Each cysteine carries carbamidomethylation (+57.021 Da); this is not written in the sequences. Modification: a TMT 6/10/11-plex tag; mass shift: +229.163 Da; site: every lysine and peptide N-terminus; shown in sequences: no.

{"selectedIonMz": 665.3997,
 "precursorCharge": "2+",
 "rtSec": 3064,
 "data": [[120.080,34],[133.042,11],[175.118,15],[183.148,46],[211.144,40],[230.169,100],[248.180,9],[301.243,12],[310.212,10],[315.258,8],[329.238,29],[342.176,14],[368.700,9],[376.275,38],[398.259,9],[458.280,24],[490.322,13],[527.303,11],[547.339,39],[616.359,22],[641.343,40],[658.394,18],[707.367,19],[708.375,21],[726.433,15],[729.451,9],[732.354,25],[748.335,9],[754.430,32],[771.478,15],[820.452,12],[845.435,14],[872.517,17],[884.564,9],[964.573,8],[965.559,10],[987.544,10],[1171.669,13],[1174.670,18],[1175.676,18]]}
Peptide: LDVTILSPSR (prob. 99%)
Mods: only the fixed ones
Calculated mass: 1328.7867 Da
Share of listed intensity explained: 28%
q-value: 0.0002
From protein: Filamin-B (FLNB, O75369)
Neutral mass: 1328.785 Da
Stretches of unproven order: V3-T4, S7-S9
Labelled peaks: 175.118: y1 | 872.517: y8 | 987.544: y9 | 458.280: b2 | 658.394: b4 | 771.478: b5 | 884.564: b6 | 342.176: y3-NH3 | 315.258: a1 | 230.169: whole tag

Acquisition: The sample originates from Homo sapiens. Proteins were cut into peptides with trypsin. Mass spectrometer: Orbitrap Fusion. Fragmentation method: HCD.